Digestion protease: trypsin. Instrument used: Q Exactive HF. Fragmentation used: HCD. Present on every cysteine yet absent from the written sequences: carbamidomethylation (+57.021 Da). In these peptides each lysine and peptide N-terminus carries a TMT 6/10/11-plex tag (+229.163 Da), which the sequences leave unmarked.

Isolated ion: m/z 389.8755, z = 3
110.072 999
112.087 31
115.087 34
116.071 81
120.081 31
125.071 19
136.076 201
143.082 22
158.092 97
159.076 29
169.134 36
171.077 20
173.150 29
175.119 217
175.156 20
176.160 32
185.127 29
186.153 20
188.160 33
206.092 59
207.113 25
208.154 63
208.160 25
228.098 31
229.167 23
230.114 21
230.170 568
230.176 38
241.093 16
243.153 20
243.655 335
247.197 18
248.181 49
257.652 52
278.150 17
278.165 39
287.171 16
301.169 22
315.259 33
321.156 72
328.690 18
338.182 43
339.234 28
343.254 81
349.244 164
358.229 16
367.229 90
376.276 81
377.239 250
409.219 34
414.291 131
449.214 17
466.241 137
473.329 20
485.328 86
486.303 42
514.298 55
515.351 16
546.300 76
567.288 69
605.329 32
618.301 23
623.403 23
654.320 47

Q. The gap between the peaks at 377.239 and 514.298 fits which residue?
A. The two peaks differ by 137.059; this matches histidine (H), residue mass 137.059.

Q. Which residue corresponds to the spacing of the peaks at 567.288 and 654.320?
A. They sit 87.032 apart, and that matches serine (S) (residue mass 87.032).

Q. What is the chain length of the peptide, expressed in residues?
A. Number of residues: 8.

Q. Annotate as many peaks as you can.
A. [(110.07, "immonium H"), (112.09, "immonium R-NH3"), (120.08, "immonium F"), (136.08, "immonium Y"), (158.09, "y1-NH3"), (159.08, "int. TG"), (175.12, "y1"), (230.11, "int. TGA"), (230.17, "intact tag"), (257.65, "b2²⁺"), (301.17, "b3²⁺"), (321.16, "y2-NH3"), (338.18, "y2"), (349.24, "a1"), (377.24, "b1"), (409.22, "y3"), (449.21, "y4-NH3"), (466.24, "y4"), (486.30, "a2"), (514.30, "b2"), (567.29, "y5"), (654.32, "y6")]

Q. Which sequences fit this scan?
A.
#1 FHSTGAYR: 0.99

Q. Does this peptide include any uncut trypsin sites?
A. There are none.